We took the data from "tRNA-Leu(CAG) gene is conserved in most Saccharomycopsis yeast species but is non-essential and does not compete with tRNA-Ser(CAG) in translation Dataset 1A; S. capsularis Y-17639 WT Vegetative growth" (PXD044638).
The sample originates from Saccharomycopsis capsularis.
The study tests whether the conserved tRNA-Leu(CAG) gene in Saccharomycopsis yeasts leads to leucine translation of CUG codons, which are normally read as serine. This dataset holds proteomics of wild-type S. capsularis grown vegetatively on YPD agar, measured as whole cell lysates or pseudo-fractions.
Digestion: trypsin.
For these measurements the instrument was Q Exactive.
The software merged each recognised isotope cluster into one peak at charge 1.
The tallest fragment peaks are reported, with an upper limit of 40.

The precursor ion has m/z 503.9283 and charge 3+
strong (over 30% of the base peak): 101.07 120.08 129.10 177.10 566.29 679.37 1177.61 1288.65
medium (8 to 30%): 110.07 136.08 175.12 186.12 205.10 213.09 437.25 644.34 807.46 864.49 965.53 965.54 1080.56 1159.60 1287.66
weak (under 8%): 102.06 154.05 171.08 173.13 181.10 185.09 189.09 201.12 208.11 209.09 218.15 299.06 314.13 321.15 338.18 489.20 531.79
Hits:
1. GFQPDTGKIEVYR, probability 99%
Mods: none
Molecular formula: C68H104N18O21
Matched intensity: 80%
Stretches of unproven order: G1-F2, G7-K8
Explained peaks:
177.10 → a2
120.08 → Imm-F
1177.61 → y10
101.07 → Imm-Q
679.37 → y5
566.29 → y4
1288.65 → y11-NH3
965.54 → y8
205.10 → b2
175.12 → y1
864.49 → y7
213.09 → PD internal
1080.56 → y9
644.34 → y11-H2O++
437.25 → y3
136.08 → Imm-Y
1287.66 → y11-H2O
186.12 → GK internal
1159.60 → y10-H2O
185.09 → PD-CO internal
338.18 → y2
321.15 → y2-NH3
102.06 → Imm-E
314.13 → PDT internal